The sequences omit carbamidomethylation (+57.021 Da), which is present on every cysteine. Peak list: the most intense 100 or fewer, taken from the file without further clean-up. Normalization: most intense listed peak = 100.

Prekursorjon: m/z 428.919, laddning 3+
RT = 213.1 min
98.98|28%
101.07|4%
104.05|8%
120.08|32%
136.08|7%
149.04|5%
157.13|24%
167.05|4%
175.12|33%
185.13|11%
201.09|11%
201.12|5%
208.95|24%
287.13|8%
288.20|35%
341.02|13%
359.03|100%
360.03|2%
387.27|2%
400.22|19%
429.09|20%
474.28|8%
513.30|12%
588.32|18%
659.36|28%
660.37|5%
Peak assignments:
101.07 → Q immonium
175.12 → y(1)
201.12 → b(2)
287.13 → int(SAQ)
288.20 → y(2)
400.22 → b(4)
474.28 → y(3)
513.30 → b(5)
588.32 → y(4)
659.36 → y(5)
660.37 → y(5) 13C
Hits:
1. ISAQLLANWLR (99%)
Mods: none
Calculated monoisotopic mass: 1283.7350 Da
Share of listed intensity explained: 37%
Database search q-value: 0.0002
Source protein: Malate synthase G (glcB, Q88QX8)
Position in protein: 637-647
Organism: Pseudomonas putida
Precursor neutral mass: 1283.735 Da
Order taken from the database: I1-S2, A3-Q4

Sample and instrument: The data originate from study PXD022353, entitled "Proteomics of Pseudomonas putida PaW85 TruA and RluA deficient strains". The sample was taken from Pseudomonas putida KT2440. Recorded for this sample: strain: PaW85 (KT2440 isogenic); material: whole cells; genotype: wild type; medium: M9 glucose + casamino acids; time: mid-log phase. Peptides were produced with trypsin as the protease. Acquisition instrument: LTQ Orbitrap XL.